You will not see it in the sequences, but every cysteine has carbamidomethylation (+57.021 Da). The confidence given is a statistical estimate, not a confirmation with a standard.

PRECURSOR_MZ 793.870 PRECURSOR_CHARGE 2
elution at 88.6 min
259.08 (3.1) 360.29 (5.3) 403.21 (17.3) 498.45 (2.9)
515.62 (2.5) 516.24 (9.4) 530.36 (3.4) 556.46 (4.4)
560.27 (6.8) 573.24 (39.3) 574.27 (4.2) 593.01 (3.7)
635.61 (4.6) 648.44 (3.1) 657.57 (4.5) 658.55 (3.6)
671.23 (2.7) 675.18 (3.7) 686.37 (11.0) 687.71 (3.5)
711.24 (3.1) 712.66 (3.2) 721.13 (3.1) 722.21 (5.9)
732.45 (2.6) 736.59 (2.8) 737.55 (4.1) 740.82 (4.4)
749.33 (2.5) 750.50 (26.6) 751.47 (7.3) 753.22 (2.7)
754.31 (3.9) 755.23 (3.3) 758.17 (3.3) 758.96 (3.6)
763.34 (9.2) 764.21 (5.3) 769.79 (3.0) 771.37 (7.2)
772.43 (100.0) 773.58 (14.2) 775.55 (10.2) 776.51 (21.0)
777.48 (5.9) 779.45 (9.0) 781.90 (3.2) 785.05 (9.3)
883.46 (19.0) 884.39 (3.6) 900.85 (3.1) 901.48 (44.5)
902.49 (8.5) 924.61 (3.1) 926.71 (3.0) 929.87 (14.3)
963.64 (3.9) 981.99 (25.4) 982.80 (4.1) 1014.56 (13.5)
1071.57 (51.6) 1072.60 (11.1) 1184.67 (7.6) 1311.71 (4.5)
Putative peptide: [Carbamyl]-TEELGIEPDFHEK
Match confidence: 0.90
Modified residues: carbamylation on the N-terminus; Chemical formula: C69H103N17O26; Theoretical neutral mass: 1585.7260 Da; Cleavages seen: 7 of 12; Source protein: Lon protease 1 (lon1, P37945); Organism: Bacillus subtilis
Fragment assignments:
b3	403.21
b4	516.24
y4	560.27
b5	573.24
b5 13C	574.27
y10++	593.01
b6	686.37
y6-H2O	754.31
y6	772.43
y6 13C	773.58
parent-H2O++	785.05
y7-H2O	883.46
y7	901.48
y7 13C	902.49
y8	1014.56
y9	1071.57
y9 13C	1072.60
y10	1184.67
b11	1311.71

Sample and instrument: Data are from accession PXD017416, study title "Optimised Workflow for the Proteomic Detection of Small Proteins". Species of origin: Bacillus subtilis subsp. subtilis str. 168. Conditions of this sample: strain: 168 trp+; material: cells; extract: Lys-C digest; method: LTQ Orbitrap Elite, CID. The data were collected using CID fragmentation. The fragment scans are low resolution (about ±0.5 m/z).